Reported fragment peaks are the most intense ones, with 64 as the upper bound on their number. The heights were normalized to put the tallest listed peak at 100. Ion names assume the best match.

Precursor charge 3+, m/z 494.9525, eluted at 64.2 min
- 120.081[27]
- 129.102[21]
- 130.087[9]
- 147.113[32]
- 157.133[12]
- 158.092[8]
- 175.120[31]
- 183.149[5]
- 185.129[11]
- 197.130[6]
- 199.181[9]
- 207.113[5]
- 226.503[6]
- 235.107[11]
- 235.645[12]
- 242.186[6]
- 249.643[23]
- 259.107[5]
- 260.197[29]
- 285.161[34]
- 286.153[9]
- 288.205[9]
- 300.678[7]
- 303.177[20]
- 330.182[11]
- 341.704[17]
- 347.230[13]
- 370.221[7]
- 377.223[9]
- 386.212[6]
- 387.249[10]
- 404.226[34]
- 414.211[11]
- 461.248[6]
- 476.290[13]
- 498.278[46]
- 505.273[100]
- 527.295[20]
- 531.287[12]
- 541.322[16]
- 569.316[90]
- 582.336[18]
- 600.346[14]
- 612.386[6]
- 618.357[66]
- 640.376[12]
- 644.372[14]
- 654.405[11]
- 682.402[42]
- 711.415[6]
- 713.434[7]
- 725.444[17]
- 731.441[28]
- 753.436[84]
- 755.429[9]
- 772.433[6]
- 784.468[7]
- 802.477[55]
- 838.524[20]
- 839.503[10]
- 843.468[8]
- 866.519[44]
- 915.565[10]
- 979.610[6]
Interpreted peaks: y1 +R at 175.120, y2 +I at 288.205, y4 +NE at 531.287, y5 +L at 644.372, y6 +Q at 772.433, y7 +A at 843.468, b2 +RQ at 285.161, b3 +E at 414.211, b4 +L at 527.295, b5 +I at 640.376, b6 +A at 711.415, y1-17 at 158.092, a3 at 386.212, a5 at 612.386
Leading candidate: RQELIAQLNEIR - probable, 90%
Molecular formula: C63H111N21O20 | Theoretical neutral mass: 1481.8314 Da | Precursor mass error: +2.9 ppm | Measured neutral mass: 1481.836 Da | Order not fixed by the main ion series: R1-Q2, N9-E10
Likely interfering peptide: RVNQAIALLTTGAR (3+), giving y3 at 303.177, b3 at 370.221, y4 at 404.226, b4 at 498.278, y5 at 505.273, b5 at 569.316, y6 at 618.357, b6 at 682.402, y7 at 731.441, b7 at 753.436, y8 at 802.477, b8 at 866.519, y9 at 915.565, b9 at 979.610

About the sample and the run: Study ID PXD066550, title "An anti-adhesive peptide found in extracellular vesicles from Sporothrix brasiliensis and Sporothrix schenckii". organism=Sporothrix sp. Digestion: trypsin. Instrument: Orbitrap Exploris 480; fragmentation: HCD.